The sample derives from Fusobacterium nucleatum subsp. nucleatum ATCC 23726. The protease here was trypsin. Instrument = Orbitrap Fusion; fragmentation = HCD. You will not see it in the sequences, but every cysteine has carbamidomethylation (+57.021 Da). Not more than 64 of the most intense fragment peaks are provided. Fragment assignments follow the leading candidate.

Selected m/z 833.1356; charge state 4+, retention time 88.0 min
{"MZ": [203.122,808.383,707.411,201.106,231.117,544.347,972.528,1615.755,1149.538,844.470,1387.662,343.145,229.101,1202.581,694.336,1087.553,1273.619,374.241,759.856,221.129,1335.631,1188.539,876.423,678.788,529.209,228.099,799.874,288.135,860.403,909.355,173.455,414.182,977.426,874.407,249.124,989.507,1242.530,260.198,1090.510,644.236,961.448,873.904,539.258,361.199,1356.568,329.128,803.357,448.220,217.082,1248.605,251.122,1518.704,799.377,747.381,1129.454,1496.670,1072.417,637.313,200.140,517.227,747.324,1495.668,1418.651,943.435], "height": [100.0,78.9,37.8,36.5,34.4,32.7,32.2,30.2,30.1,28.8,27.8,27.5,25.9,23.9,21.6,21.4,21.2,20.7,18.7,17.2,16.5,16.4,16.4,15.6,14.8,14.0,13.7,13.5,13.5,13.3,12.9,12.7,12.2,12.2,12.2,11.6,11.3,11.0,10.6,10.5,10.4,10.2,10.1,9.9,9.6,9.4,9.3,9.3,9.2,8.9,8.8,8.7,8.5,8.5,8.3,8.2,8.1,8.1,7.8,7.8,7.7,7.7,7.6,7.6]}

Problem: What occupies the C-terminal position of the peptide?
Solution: K (lysine).

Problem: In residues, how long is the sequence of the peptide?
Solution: 31 residues in total.

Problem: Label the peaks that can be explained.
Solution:
260.198,y2 +IK
374.241,y3 +N
544.347,y5 +GI
707.411,y6 +Y
844.470,y7 +H
972.528,y9 +GA
1087.553,y10 +D
1202.581,y11 +D
1273.619,y12 +A
637.313,y12²⁺
1387.662,y13 +N
694.336,y13²⁺
1518.704,y14 +M
759.856,y14²⁺
1615.755,y15 +P
808.383,y15²⁺
539.258,y15³⁺
873.904,y16²⁺ +M
231.117,b2 +VM
977.426,b9
1090.510,b10 +L
799.377,y15-H2O²⁺
799.874,y15-NH3²⁺
1418.651,b14-H2O
203.122,a2
201.106,int. MP-CO
217.082,int. SE
221.129,int. TF-CO
229.101,int. MP
249.124,int. TF
343.145,int. PMN
414.182,int. PMNA
448.220,int. YGIN
529.209,int. PMNAD
644.236,int. PMNADD
874.407,y16²⁺ 13C

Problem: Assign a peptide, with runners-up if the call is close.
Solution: VMSEDGKTELTSGTFMPMNADDGAHYGINIK
Certainty: secure
Probable co-eluting peptide: APCSVCIETGVEWR, 2+, precursor 832.38. Ions: b3 329.128, y2 361.199, y6 747.381, y7 876.423, y8 989.507, y9 1149.538, y10 1248.605, y11 1335.631, y12 1495.668